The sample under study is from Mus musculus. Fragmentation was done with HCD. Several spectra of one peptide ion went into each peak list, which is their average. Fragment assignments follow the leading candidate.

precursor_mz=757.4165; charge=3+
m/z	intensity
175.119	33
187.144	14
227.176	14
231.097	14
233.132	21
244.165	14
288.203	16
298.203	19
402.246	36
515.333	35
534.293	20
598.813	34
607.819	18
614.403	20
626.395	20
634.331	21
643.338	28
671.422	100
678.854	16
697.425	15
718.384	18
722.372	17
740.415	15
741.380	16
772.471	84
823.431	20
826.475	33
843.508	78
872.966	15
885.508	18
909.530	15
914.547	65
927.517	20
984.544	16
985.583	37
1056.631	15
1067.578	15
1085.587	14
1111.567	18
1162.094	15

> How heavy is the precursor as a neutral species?
First m/z − 1.00728, then × 3: 2269.228 Da.

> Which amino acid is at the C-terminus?
R, that is, arginine.

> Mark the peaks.
175.12 [y1+ +R], 288.20 [y2+ +I], 402.25 [y4+ +GG], 515.33 [y5+ +I], 614.40 [y6+ +V], 671.42 [y7+ +G], 772.47 [y8+ +T], 843.51 [y9+ +A], 914.55 [y10+ +A], 985.58 [y11+ +A], 626.40 [b6+], 697.43 [b7+ +A], 826.48 [b8+ +E], 927.52 [b9+ +T], 984.54 [b10+ +G], 1085.59 [b11+ +T], 607.82 [b12++ +E], 643.34 [b13++ +A], 678.85 [b14++ +A], 1067.58 [b11-H2O+], 534.29 [b11-H2O++], 598.81 [b12-H2O++], 634.33 [b13-H2O++], 741.38 [b16-NH3++], 231.10 [int(ET)]

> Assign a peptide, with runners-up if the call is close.
KAVLDVAETGTEAAAATGVIGGIR (99%)

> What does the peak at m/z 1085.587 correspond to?
The m/z 1085.587 peak is b11+, meaning the first 11 residues (KAVLDVAETGT), charge 1+.

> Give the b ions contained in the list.
b6, b7, b8, b9, b10, b11, b12, b13 and b14.

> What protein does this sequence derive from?
Serine protease inhibitor A3K (Serpina3k, P07759), residues 360 to 383.

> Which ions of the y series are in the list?
y1, y2, y4, y5, y6, y7, y8, y9, y10 and y11.